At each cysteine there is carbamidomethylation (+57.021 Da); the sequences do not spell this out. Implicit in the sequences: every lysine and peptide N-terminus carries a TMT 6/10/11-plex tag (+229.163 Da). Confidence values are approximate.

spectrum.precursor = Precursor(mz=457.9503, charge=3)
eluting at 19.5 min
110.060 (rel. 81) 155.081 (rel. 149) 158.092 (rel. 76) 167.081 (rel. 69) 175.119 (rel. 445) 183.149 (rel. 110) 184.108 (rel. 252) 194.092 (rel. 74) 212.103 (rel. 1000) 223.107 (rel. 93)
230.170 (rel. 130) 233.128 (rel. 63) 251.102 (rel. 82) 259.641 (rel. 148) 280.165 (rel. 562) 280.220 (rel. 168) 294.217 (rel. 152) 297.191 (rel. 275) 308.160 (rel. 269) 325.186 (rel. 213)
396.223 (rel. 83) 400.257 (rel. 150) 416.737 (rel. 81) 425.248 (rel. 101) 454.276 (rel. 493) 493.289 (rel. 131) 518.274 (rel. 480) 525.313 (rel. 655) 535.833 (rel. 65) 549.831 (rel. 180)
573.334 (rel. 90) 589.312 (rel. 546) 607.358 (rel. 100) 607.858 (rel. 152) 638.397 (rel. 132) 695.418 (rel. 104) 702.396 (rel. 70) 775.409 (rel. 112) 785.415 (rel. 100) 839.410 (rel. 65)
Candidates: {"KPDDALVR": "secure, 99%"}
Modified residues: only the fixed ones
Calculated mass: 1370.8287 Da
Mass error: +0.2 ppm
Bond coverage: 5 of 7
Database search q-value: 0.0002
Protein match: 3'(2'),5'-bisphosphate nucleotidase CysQ (cysQ, A0ABX6NF94)
Position in protein: 7-14
Protein's organism: Oceanidesulfovibrio marinus
Precursor neutral mass: 1370.829 Da
Order taken from the database: P2-D3, D4-A5
Fragment assignments: 158.092 -> y1-NH3, 175.119 -> y1, 230.170 -> tag ion, 294.217 -> b1^2+, 400.257 -> b3^2+, 493.289 -> b5^2+, 549.831 -> b6^2+, 573.334 -> y5, 785.415 -> y7

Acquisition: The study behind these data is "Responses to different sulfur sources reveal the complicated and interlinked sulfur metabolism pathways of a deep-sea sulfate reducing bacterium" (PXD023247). Biological source: Oceanidesulfovibrio marinus. Sample details: run type: fraction series; strain: CS1; material: cells. The peptides result from digestion with trypsin. Instrument used: Q Exactive Plus. Fragmentation used: HCD.